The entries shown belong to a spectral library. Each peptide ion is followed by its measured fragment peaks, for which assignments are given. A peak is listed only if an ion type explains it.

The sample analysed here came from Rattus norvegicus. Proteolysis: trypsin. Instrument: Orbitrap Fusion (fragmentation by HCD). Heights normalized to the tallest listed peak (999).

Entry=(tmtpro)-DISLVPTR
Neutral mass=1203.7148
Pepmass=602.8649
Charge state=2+
"MZ","rel. int.","Ion"
"158.092","57","y1-NH3"
"171.113","51","internal PT-CO"
"175.119","493","y1"
"199.108","105","internal PT"
"201.123","30","internal IS"
"259.140","115","y2-NH3"
"276.167","22","y2"
"296.197","55","internal ISL-H2O"
"305.214","49","intact tag"
"314.207","26","internal ISL"
"355.209","22","y3-H2O"
"356.193","502","y3-NH3"
"373.219","422","y3"
"413.275","25","internal ISLV"
"420.241","340","b1"
"455.261","40","y4-NH3"
"472.288","99","y4"
"533.325","88","b2"
"585.372","53","y5"
"593.859","61","precursor-H2O++"
"620.357","290","b3"
"672.404","94","y6"
"705.446","87","a4"
"715.431","100","b4-H2O"
"733.441","381","b4"
"767.477","43","y7-H2O"
"785.488","999","y7"
"804.514","42","a5"
"832.510","266","b5"
//
Certainty: high, 99%

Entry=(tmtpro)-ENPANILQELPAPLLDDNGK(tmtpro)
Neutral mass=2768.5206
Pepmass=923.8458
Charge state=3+
"MZ","rel. int.","Ion"
"283.140","123","internal NPA"
"305.214","492","intact tag"
"371.192","187","internal LQE"
"439.255","158","internal PLLD"
"451.320","999","y1"
"508.341","228","y2"
"548.300","714","b2"
"588.333","140","y8++"
"622.384","183","y3"
"716.390","197","b4"
"737.411","158","y4"
"830.433","707","b5"
"852.437","299","y5"
"943.517","520","b6"
"965.523","169","y6"
"1056.599","285","b7"
"1175.656","317","y8"
"1313.703","103","b9"
"1343.745","210","y10"
//
Certainty: high, 99%

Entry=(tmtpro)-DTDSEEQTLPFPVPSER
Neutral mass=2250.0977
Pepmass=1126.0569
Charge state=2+
"MZ","rel. int.","Ion"
"175.119","363","y1"
"197.128","55","internal PV"
"217.134","69","internal PF-CO"
"245.129","101","internal PF"
"304.162","46","y2"
"305.215","158","intact tag"
"314.135","42","internal PSE"
"342.181","71","internal PFP"
"420.242","503","b1"
"441.250","117","internal PFPV"
"471.220","368","y4-NH3"
"488.246","758","y4"
"521.289","69","b2"
"636.316","470","b3"
"667.340","91","y6-NH3"
"684.367","519","y6"
"723.348","102","b4"
"824.396","39","a5"
"831.436","107","y7"
"834.380","41","b5-H2O"
"852.390","212","b5"
"911.462","60","y8-NH3"
"928.489","999","y8"
"953.436","36","a6"
"981.433","197","b6"
"1041.573","202","y9"
"1081.500","51","a7"
"1109.491","223","b7"
"1117.049","187","precursor-H2O++"
"1142.620","142","y10"
"1192.527","211","b8-H2O"
"1210.538","212","b8"
"1253.653","39","y11-NH3"
"1270.679","179","y11"
"1295.630","52","a9"
"1305.615","130","b9-H2O"
"1323.622","224","b9"
"1399.719","119","y12"
"1528.762","41","y13"
"1567.740","48","b11"
"1615.795","346","y14"
"1831.870","128","y16"
//
Certainty: high, 99%

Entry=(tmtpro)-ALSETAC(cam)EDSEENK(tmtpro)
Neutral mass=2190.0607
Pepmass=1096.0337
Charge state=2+
"MZ","rel. int.","Ion"
"305.215","600","intact tag"
"348.257","275","a1"
"376.252","999","b1"
"451.320","614","y1"
"461.341","85","a2"
"489.335","430","b2"
"548.372","70","a3"
"565.363","336","y2"
"576.368","246","b3"
"676.394","57","y3-H2O"
"677.416","69","a4"
"694.406","342","y3"
"705.409","337","b4"
"788.448","54","b5-H2O"
"806.457","235","b5"
"823.447","98","y4"
"859.483","97","b6-H2O"
"877.497","74","b6"
"910.479","399","y5"
"1025.505","133","y6"
"1037.525","126","b7"
"1138.567","52","a8"
"1154.553","67","y7"
"1166.566","76","b8"
"1281.596","213","b9"
"1314.581","76","y8"
"1385.614","78","y9"
"1469.669","66","a11"
"1486.661","102","y10"
"1497.663","99","b11"
"1626.710","78","b12"
"1702.739","62","y12"
//
Certainty: high, 99%

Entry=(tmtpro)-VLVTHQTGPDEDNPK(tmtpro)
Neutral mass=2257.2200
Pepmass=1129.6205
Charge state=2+
"MZ","rel. int.","Ion"
"305.215","243","intact tag"
"376.288","203","a1"
"404.283","621","b1"
"451.320","282","y1"
"517.367","562","b2"
"548.373","999","y2"
"588.441","71","a3"
"616.435","489","b3"
"662.415","253","y3"
"699.472","58","b4-H2O"
"717.483","326","b4"
"826.547","129","a5"
"836.529","95","b5-H2O"
"854.543","191","b5"
"871.433","56","y13++"
"906.485","116","y5"
"982.600","186","b6"
"1083.645","78","b7"
"1121.113","153","precursor-NH3++"
"1175.587","141","y8"
"1176.590","151","y8 iso1"
"1276.642","80","y9"
//
Certainty: high, 99%

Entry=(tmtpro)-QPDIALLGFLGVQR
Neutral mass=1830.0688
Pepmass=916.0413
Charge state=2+
"MZ","rel. int.","Ion"
"120.081","30","imm F"
"175.119","185","y1"
"213.087","57","internal PD"
"286.151","87","y2-NH3"
"303.177","43","y2"
"305.214","204","intact tag"
"318.181","39","internal LGF"
"326.171","50","internal PDI"
"375.202","23","internal GFLG"
"397.208","74","internal PDIA"
"405.278","422","a1"
"433.273","999","b1"
"459.267","59","y4"
"510.292","63","internal PDIAL"
"572.351","50","y5"
"623.376","27","internal PDIALL"
"645.353","227","b3"
"719.421","32","y6"
"758.436","79","b4"
"759.415","22","y7-NH3"
"776.441","134","y7"
"829.474","137","b5"
"889.525","103","y8"
"907.529","46","precursor-NH3++"
"942.557","101","b6"
"1002.609","89","y9"
"1055.641","33","b7"
"1073.645","139","y10"
"1112.663","41","b8"
"1186.730","452","y11"
"1301.756","52","y12"
"1398.810","679","y13"
//
Certainty: high, 99%